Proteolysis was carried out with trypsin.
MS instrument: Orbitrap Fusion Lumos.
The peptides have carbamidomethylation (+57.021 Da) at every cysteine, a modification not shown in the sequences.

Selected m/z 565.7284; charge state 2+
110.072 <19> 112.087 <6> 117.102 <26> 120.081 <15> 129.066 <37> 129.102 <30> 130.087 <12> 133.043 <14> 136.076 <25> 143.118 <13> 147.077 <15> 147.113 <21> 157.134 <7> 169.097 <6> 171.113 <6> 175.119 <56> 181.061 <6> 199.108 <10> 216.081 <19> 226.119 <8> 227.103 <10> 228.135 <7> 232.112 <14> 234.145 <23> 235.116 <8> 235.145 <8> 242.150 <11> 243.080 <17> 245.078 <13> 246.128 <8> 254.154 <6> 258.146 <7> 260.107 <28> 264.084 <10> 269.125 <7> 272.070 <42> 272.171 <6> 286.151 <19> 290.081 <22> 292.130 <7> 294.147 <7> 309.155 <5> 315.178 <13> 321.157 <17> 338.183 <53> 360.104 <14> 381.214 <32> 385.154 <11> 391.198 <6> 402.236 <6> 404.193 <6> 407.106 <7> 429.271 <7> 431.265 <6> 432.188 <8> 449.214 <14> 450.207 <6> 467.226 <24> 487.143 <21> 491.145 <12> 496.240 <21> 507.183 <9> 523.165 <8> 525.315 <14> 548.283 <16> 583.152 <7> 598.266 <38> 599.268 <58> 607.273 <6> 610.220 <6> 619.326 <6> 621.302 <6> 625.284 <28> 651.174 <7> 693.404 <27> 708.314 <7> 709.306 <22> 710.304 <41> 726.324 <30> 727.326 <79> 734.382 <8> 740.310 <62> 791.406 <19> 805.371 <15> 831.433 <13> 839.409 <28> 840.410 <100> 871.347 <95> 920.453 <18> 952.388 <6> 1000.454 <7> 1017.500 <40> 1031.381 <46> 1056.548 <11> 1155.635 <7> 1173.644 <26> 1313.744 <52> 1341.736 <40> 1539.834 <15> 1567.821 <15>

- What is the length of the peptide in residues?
  Residues: 9.

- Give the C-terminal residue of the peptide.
  Lysine, K.

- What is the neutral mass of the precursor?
  1129.442 Da, the result of (m/z minus 1.00728) times 2.

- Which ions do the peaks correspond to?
  871.347 -> y7; 740.310 -> y6; 1031.381 -> y8; 381.214 -> y3; 129.102 -> y1-H2O; 625.284 -> y5; 260.107 -> b2; 234.145 -> y2; 147.113 -> y1; 496.240 -> y4; 120.081 -> imm F; 133.043 -> imm C(cam); 232.112 -> a2; 360.104 -> internal-DED; 130.087 -> y1-NH3; 491.145 -> internal-MDED; 407.106 -> internal-CMD; 607.273 -> y5-H2O

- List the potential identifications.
  #1 VCMDEDFSK (very high)
Further peaks fit a co-eluting peptide: ECLQMEYR (2+), giving 175.119 -> y1; 290.081 -> b2; 338.183 -> y2; 467.226 -> y3; 598.266 -> y4; 726.324 -> y5; 839.409 -> y6